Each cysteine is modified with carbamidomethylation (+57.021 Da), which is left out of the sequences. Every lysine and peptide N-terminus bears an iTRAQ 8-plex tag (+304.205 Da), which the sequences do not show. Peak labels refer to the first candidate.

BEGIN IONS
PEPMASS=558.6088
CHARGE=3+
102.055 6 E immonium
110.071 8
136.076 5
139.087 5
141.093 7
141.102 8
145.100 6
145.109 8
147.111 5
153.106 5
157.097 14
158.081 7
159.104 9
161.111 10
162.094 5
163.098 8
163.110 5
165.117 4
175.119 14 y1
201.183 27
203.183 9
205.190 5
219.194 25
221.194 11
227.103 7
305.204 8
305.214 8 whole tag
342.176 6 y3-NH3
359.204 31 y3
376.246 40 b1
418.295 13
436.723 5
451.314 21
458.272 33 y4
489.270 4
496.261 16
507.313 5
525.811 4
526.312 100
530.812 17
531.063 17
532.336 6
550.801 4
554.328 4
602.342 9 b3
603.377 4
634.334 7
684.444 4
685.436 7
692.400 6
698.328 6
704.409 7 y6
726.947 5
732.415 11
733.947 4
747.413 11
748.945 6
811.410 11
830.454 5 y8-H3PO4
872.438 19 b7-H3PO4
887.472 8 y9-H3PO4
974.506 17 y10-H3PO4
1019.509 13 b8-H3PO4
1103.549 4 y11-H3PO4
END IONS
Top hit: APESGGS[Phospho]FVVPSR (90%); alternatively APES[Phospho]GGSFVVPSR (5%)
Modifications: phosphorylation on S7
Mass error: -4.9 ppm
Intensity explained: 30%
Bonds covered: 6 of 12
Stretches of unproven order: P2-E3, S4-S7, F8-V9, P11-S12

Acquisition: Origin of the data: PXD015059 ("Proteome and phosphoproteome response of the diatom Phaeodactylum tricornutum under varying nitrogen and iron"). Organism of origin: Phaeodactylum tricornutum. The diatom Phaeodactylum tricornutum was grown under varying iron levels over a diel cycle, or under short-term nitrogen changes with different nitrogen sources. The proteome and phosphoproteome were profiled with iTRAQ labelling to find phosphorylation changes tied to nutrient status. Conditions of this sample: material: cells; fraction: fraction 1. Instrument: LTQ Orbitrap Velos.